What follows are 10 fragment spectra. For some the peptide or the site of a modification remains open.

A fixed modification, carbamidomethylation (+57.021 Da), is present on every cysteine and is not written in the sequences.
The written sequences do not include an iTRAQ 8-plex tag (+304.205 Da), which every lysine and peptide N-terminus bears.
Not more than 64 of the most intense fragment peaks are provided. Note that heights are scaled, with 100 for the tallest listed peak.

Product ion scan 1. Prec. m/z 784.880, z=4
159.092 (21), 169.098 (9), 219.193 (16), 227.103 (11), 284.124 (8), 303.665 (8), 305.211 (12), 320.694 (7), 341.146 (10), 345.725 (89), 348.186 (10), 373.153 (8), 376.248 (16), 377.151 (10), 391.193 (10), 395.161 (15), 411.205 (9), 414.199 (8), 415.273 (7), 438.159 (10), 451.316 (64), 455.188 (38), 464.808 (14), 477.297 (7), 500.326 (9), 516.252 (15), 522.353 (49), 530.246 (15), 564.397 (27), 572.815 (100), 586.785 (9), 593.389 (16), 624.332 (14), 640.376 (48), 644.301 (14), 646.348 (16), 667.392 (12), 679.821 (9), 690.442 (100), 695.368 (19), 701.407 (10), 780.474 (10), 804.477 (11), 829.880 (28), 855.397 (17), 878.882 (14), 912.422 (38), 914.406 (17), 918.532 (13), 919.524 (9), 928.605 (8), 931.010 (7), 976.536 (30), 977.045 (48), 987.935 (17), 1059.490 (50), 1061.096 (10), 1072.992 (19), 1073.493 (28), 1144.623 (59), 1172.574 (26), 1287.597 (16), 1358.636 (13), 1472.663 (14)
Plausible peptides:
1) ATM(ox)ACGFLDANWDAFPEGGNPAAK as its M+1 isotope, probability 95%
Elemental formula: C124[13C]14H207N35[15N]2O42S2; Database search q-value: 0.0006; Order taken from the database: N11-A14, P16-E17, G18-N20
Peaks accounted for: 159.092 imm. W | 169.098 internal PA | 227.103 internal PE | 284.124 internal PEG | 305.211 cleaved tag | 341.146 internal PEGG | 345.725 y4++ | 376.248 b1+ | 414.199 internal LDAN | 451.316 y1+ | 455.188 internal PEGGN | 477.297 b2+ | 522.353 y2+ | 572.815 y9++ | 593.389 y3+ | 624.332 b3+ | 646.348 y10++ | 690.442 y4+ | 695.368 b4+ | 855.397 b5+ | 912.422 b6+ | 918.532 y7+ | 1059.490 b7+ | 1144.623 y9+ | 1172.574 b8+ | 1287.597 b9+ | 1358.636 b10+

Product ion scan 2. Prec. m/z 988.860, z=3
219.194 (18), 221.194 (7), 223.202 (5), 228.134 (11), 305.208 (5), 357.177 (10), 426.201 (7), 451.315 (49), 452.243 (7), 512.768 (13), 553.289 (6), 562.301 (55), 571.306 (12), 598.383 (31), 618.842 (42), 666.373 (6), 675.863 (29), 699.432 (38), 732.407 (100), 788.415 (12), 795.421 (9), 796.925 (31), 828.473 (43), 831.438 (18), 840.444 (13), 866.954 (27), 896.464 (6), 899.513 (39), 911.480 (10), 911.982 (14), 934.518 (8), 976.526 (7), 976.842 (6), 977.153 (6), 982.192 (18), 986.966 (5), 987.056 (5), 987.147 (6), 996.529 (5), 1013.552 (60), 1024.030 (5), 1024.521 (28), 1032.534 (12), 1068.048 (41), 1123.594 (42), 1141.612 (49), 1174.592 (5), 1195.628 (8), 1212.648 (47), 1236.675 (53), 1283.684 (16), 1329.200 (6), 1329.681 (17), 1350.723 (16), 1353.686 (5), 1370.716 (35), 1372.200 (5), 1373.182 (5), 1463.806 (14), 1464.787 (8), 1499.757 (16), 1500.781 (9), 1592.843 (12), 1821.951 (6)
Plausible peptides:
1) M(ox)TLETQVINLESAAQNAETFK as its M+2 isotope, probability 99%
Elemental formula: C114[13C]14H212N32[15N]2O43S; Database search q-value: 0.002; Order taken from the database: none
Peaks accounted for: 228.134 internal QV | 357.177 internal NLE | 451.315 y1+ | 452.243 b1+ | 553.289 b2+ | 562.301 y7-H2O++ | 571.306 y7++ | 598.383 y2+ | 666.373 b3+ | 699.432 y3+ | 795.421 b4+ | 828.473 y4+ | 896.464 b5+ | 899.513 y5+ | 911.480 y14-H2O++ | 911.982 y14-NH3++ | 982.192 prec-H2O+++ | 996.529 y6-NH3+ | 1013.552 y6+ | 1024.521 b6+ | 1123.594 b7+ | 1141.612 y7+ | 1195.628 y8-NH3+ | 1212.648 y8+ | 1236.675 b8+ | 1283.684 y9+ | 1350.723 b9+ | 1353.686 y10-NH3+ | 1370.716 y10+ | 1463.806 b10+ | 1499.757 y11+ | 1592.843 b11+ | 1821.951 b14+

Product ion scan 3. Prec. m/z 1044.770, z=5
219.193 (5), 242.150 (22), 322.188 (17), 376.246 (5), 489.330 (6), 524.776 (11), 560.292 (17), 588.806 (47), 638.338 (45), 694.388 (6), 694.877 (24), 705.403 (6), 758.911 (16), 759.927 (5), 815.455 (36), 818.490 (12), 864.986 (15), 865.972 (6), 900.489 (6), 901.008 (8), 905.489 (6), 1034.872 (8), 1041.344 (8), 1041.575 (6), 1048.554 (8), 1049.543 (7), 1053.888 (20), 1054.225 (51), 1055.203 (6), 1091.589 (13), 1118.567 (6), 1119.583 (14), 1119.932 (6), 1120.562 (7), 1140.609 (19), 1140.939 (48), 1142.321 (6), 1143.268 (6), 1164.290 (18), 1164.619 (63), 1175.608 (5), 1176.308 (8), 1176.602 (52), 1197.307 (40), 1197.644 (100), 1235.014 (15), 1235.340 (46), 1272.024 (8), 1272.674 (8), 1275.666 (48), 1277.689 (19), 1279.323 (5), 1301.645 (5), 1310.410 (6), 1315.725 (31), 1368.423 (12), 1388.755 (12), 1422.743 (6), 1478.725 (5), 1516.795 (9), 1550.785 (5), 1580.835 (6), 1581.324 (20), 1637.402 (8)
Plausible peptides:
1) ALDTIN(deam)DAGVLQIVAFIGFLELAFM(ox)KEVEGKSEFVGDFR as its M+1 isotope, probability 80%
Peaks accounted for: 322.188 y2+ | 376.246 b1+ | 489.330 b2+ | 694.877 y9++ | 705.403 b4+ | 818.490 b5+ | 1034.872 y21+++ | 1048.554 b7+ | 1053.888 y22+++ | 1054.225 y22+++ 13C | 1091.589 y23+++ | 1119.583 b8+ | 1140.609 y24+++ | 1140.939 y24+++ 13C | 1164.290 y25+++ | 1164.619 y25+++ 13C | 1176.602 b9+ | 1197.307 y26+++ | 1197.644 y26+++ 13C | 1235.014 y27+++ | 1235.340 y27+++ 13C | 1275.666 b10+ | 1277.689 y28+++ | 1388.755 b11+ | 1516.795 b12+

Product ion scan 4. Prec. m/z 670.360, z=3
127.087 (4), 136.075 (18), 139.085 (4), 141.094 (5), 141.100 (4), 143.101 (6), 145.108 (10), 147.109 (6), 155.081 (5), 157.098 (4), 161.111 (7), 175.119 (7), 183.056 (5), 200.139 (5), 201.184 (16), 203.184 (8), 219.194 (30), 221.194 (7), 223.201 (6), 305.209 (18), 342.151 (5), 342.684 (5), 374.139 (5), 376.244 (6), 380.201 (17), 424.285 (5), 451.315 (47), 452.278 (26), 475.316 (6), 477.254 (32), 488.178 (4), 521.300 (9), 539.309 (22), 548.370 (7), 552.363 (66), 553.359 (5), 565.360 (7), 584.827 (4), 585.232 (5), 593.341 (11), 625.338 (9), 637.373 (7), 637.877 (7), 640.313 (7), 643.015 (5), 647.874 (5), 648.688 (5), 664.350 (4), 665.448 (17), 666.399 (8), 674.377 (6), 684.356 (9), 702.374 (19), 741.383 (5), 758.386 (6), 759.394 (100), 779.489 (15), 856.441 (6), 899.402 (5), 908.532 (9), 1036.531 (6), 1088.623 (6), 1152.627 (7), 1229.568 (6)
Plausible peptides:
1) FSYGPPM(ox)ENLTK as its M+1 isotope, probability 95%
Elemental formula: C77[13C]14H142N20[15N]2O26S; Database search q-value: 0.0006; Order taken from the database: P6-M7
Peaks accounted for: 127.087 internal GP-CO | 136.075 imm. Y | 155.081 internal GP | 305.209 cleaved tag | 374.139 internal PM(ox)E | 424.285 a1+ | 451.315 y1+ | 452.278 b1+ | 488.178 internal PM(ox)EN | 521.300 b2-H2O+ | 539.309 b2+ | 552.363 y2+ | 585.232 internal PPM(ox)EN | 593.341 y8-CH4SO++ | 625.338 y8++ | 648.688 prec-CH4SO+++ | 664.350 prec-NH3+++ | 665.448 y3+ | 674.377 a3+ | 684.356 b3-H2O+ | 702.374 b3+ | 741.383 b4-H2O+ | 759.394 b4+ | 779.489 y4+ | 856.441 b5+ | 908.532 y5+ | 1036.531 b7-CH4SO+ | 1088.623 y7-CH4SO+ | 1152.627 y7+ | 1229.568 b8+

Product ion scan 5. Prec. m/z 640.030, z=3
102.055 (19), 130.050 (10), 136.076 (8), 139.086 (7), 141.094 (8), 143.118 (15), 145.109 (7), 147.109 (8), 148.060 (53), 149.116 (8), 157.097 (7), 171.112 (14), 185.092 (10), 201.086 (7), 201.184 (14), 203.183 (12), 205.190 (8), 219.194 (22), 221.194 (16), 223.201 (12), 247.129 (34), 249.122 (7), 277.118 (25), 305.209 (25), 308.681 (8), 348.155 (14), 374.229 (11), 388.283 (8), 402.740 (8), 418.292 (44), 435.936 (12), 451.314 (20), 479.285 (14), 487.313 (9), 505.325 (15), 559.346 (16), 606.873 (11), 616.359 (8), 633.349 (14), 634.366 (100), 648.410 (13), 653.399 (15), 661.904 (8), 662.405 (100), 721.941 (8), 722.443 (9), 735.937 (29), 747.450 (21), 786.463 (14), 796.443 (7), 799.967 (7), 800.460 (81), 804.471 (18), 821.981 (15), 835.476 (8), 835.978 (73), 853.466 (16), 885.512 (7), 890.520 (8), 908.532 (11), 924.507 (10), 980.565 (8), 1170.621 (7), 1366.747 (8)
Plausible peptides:
1) LSELGSKFEAVE as its M+1 isotope, probability 99%
Elemental formula: C72[13C]14H141N19[15N]2O27; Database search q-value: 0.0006; Order taken from the database: S6-K7
Peaks accounted for: 102.055 imm. E | 130.050 y1-H2O+ | 143.118 internal LG-CO | 148.060 y1+ | 171.112 internal LG | 201.086 internal EA | 247.129 y2+ | 249.122 internal FE-CO | 277.118 internal FE | 305.209 cleaved tag | 348.155 internal FEA | 418.292 b1+ | 487.313 b2-H2O+ | 505.325 b2+ | 616.359 b3-H2O+ | 633.349 y9-H2O++ | 634.366 b3+ | 653.399 b7-H2O++ | 662.405 b7++ | 735.937 b8++ | 747.450 b4+ | 786.463 b5-H2O+ | 796.443 internal SKFE | 800.460 b9++ | 804.471 b5+ | 835.978 b10++ | 885.512 b11++ | 1170.621 y8+

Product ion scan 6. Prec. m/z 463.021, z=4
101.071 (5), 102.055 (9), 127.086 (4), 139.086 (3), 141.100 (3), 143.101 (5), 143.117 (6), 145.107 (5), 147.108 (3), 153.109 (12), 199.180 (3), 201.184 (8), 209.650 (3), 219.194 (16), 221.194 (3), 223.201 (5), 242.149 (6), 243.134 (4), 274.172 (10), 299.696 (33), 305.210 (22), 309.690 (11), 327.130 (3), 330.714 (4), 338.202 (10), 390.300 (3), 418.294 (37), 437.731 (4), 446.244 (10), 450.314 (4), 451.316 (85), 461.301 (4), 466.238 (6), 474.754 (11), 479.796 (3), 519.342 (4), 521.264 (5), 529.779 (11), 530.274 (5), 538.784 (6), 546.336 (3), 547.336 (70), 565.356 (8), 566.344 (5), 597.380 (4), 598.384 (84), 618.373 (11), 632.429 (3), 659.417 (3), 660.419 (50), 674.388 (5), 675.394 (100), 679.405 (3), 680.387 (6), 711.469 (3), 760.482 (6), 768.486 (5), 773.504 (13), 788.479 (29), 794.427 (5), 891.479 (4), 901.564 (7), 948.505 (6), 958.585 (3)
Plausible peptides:
1) IELLQGPNNN(deam)K, probability 55%
2) IELLQGPNN(deam)NK, probability 30%
3) IELLQGPN(deam)NNK, probability 15%
Peaks accounted for for the leading candidate: 101.071 imm. Q | 102.055 imm. E | 242.149 internal LQ | 243.134 internal EL | 305.210 cleaved tag | 390.300 a1+ | 418.294 b1+ | 437.731 y5-NH3++ | 446.244 y5++ | 451.316 y1+ | 466.238 y6-NH3++ | 474.754 y6++ | 519.342 a2+ | 530.274 y7-NH3++ | 538.784 y7++ | 547.336 b2+ | 566.344 y2+ | 632.429 a3+ | 660.419 b3+ | 680.387 y3+ | 773.504 b4+ | 794.427 y4+ | 891.479 y5+ | 901.564 b5+ | 948.505 y6+ | 958.585 b6+

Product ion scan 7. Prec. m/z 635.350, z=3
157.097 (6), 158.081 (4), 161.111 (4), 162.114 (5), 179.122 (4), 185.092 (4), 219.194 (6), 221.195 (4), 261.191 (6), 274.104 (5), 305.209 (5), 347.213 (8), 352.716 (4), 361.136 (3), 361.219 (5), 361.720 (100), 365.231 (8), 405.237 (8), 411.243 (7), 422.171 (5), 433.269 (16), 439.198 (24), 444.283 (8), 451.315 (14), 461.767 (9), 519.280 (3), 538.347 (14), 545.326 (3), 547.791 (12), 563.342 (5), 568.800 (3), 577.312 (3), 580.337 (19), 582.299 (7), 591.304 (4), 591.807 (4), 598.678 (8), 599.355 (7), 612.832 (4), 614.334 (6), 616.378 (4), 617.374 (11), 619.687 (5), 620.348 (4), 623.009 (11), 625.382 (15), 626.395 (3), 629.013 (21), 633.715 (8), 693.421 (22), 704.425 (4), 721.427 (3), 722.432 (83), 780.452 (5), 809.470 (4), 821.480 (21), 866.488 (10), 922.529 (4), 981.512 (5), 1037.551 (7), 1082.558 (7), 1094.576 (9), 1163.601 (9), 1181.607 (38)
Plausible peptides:
1) QFLQTDGSPSSK as its M+1 isotope, probability 99%
Elemental formula: C69[13C]14H135N21[15N]2O27; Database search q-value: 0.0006; Order taken from the database: none
Peaks accounted for: 157.097 internal SP-CO | 185.092 internal SP | 274.104 internal TDG | 305.209 cleaved tag | 352.716 y4-H2O++ | 361.136 internal TDGS | 361.720 y4++ | 405.237 y5++ | 433.269 b1+ | 451.315 y1+ | 538.347 y2+ | 580.337 b2+ | 625.382 y3+ | 629.013 prec-H2O+++ | 693.421 b3+ | 704.425 y4-H2O+ | 722.432 y4+ | 809.470 y5+ | 821.480 b4+ | 866.488 y6+ | 922.529 b5+ | 981.512 y7+ | 1037.551 b6+ | 1082.558 y8+ | 1094.576 b7+ | 1163.601 b8-H2O+ | 1181.607 b8+

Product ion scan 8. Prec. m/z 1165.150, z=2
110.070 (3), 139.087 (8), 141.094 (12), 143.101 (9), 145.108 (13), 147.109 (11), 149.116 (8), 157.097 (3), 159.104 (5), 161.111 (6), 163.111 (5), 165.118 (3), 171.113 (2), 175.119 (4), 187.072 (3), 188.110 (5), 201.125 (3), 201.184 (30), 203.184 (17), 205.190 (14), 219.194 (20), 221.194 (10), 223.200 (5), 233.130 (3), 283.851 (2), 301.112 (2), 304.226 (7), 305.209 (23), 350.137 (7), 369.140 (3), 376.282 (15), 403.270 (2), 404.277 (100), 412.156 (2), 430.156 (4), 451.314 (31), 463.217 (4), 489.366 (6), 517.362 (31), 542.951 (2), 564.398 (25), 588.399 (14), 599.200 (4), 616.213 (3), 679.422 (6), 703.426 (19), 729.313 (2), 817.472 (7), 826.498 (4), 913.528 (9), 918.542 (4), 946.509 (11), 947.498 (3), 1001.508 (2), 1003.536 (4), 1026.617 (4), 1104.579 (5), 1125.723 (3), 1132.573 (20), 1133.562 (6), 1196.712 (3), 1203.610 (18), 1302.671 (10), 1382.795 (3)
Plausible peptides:
1) VIADNEGEAVLSFDIK as its M+1 isotope, probability 99%
Elemental formula: C90[13C]14H170N24[15N]2O33; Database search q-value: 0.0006; Order taken from the database: none
Peaks accounted for: 171.113 internal AV | 187.072 internal AD | 301.112 internal ADN | 305.209 cleaved tag | 376.282 a1+ | 404.277 b1+ | 430.156 internal ADNE | 451.314 y1+ | 463.217 internal LSFD | 489.366 a2+ | 517.362 b2+ | 564.398 y2+ | 588.399 b3+ | 679.422 y3+ | 703.426 b4+ | 817.472 b5+ | 826.498 y4+ | 913.528 y5+ | 946.509 b6+ | 1003.536 b7+ | 1026.617 y6+ | 1104.579 a8+ | 1132.573 b8+ | 1196.712 y8+ | 1203.610 b9+ | 1302.671 b10+ | 1382.795 y10+

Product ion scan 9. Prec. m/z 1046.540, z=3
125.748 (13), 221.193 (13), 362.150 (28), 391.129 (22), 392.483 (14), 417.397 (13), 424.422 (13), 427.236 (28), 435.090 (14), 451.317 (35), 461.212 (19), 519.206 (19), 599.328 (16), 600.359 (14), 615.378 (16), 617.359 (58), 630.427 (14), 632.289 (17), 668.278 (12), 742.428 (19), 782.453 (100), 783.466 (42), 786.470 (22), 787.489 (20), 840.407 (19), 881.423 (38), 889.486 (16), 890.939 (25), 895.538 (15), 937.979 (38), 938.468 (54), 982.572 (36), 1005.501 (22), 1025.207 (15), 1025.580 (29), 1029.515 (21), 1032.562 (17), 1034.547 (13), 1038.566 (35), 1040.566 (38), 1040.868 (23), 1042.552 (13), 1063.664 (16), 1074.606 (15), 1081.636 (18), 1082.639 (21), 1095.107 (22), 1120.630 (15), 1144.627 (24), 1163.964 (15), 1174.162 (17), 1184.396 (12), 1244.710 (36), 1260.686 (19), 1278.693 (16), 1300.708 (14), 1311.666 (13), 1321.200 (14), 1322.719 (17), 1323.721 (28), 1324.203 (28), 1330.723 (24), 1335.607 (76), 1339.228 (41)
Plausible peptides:
1) FSFDAGGYDAPFVTLYVSLPGVGSIPR as its M+1 isotope, probability 60%
Peaks accounted for: 782.453 y8+ | 895.538 y9+ | 982.572 y10+ | 1081.636 y11+ | 1082.639 y11+ 13C | 1244.710 y12+ | 1335.607 b10+

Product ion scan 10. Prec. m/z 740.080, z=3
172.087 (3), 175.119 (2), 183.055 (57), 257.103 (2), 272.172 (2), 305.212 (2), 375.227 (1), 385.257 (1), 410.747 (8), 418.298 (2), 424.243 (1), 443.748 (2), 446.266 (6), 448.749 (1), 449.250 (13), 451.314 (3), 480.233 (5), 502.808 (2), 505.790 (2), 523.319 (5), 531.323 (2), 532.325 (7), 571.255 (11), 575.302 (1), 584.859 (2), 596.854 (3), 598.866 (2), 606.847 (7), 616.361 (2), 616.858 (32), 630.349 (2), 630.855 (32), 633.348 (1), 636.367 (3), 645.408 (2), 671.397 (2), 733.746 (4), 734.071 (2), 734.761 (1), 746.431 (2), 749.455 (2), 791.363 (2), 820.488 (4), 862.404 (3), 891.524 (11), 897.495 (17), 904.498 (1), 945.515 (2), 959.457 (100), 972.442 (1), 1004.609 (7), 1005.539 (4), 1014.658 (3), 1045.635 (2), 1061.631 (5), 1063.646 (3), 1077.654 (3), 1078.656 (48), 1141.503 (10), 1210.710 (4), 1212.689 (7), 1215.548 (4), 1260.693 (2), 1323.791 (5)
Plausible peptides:
1) AAEGLTGTPGINWFLLPR as its M+1 isotope, probability 90%
Elemental formula: C96[13C]7H161N26[15N]O27; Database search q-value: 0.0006; Order taken from the database: A1-G4, T6-G7, P9-I11, N12-W13, F14-L15
Peaks accounted for: 175.119 y1+ | 272.172 y2+ | 305.212 cleaved tag | 385.257 y3+ | 606.847 y10++ | 633.348 b4+ | 645.408 y5+ | 733.746 prec-H2O+++ | 734.071 prec-NH3+++ | 746.431 b5+ | 904.498 b7+ | 945.515 y7+ | 1005.539 b8+ | 1212.689 y10+

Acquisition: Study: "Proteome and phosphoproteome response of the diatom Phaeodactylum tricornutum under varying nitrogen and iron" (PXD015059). The sample analysed here came from Phaeodactylum tricornutum. Proteolytic enzyme: trypsin. Tandem mass spectra were obtained on LTQ Orbitrap Velos.